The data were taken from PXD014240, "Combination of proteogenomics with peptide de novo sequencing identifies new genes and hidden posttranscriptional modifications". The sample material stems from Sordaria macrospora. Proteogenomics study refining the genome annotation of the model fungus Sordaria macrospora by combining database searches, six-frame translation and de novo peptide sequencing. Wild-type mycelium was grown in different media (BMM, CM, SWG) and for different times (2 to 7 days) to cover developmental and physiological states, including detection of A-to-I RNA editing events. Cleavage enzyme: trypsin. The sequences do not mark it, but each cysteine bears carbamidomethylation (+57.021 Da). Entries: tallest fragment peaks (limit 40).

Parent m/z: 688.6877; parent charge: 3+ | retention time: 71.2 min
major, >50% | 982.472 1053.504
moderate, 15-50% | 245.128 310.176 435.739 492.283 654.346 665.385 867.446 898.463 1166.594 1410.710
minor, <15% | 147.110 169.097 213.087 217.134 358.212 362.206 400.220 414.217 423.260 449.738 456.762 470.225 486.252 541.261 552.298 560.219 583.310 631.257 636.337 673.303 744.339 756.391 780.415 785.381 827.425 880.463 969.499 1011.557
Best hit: APDEKIPFIADSDLEIYK
Confidence in the match: 0.99
PTMs: none; Chemical formula: C95H146N20O31; Share of listed intensity explained: 79%; Protein match: Dipeptidyl peptidase 3 (SMACR_04358, A0A8S9A2N1); Protein's organism: Sordaria macrospora
Peak assignments: {"y1": 147.110, "y2": 310.176, "y3": 423.260, "y4": 552.298, "y5": 665.385, "y6": 780.415, "y7": 867.446, "y8": 982.472, "y9": 1053.504, "y10": 1166.594, "y12": 1410.710, "b2": 169.097, "b5": 541.261, "b6": 654.346, "b8": 898.463, "b8^2+": 449.738, "b9": 1011.557, "b6-H2O": 636.337, "b8-H2O": 880.463, "internal PD": 213.087, "internal PF-CO": 217.134, "internal PF": 245.128, "internal IPF": 358.212, "internal PDEK": 470.225, "internal DEKI": 486.252, "internal PDEKI": 583.310}